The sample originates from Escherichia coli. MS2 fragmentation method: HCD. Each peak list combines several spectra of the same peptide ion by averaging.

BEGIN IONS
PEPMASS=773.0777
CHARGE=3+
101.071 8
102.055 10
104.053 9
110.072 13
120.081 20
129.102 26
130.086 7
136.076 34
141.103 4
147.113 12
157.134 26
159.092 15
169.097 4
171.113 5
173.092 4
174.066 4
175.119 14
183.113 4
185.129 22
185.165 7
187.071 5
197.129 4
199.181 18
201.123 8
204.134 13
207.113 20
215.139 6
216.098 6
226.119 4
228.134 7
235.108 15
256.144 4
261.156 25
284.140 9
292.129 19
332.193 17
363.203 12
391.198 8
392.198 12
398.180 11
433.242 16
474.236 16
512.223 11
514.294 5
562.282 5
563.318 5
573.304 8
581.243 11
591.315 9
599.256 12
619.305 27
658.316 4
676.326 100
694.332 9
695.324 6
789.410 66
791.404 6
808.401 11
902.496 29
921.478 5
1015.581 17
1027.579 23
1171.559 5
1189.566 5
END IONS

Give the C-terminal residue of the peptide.
Lysine, symbol K.

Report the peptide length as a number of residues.
A total of 23 residues.

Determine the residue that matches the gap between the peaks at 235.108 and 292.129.
Delta = 57.021; match: glycine (G) (residue mass 57.021).

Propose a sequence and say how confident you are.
{"AYGVSLPWNNSLLIIGGETAGGK": 0.99}

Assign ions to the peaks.
ion	m/z
immonium E	102.055
y1-18	129.102
y1-17	130.086
immonium Y	136.076
y1	147.113
immonium W	159.092
internal IG	171.113
internal TA	173.092
internal SL-18	183.113
internal GE	187.071
internal SL	201.123
y2	204.134
a2	207.113
internal IGG	228.134
b2	235.108
internal PW-28	256.144
y3	261.156
internal PW	284.140
b3	292.129
y4	332.193
a4	363.203
b4	391.198
internal PWN	398.180
y5	433.242
internal PWNN	512.223
y6	562.282
a6	563.318
b6-18	573.304
b6	591.315
internal PWNNS	599.256
y7	619.305
y8-18	658.316
y8	676.326
y9	789.410
y10	902.496
y11	1015.581
b11-18	1171.559
b11	1189.566

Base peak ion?
Peak at m/z 676.326, assigned y8: the last 8 residues (GGETAGGK), charge 1+.

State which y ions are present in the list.
y1, y2, y3, y4, y5, y6, y7, y8, y9, y10 and y11.

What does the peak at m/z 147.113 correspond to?
Assignment for m/z 147.113: y1, i.e. the last residue (K), charge 1+.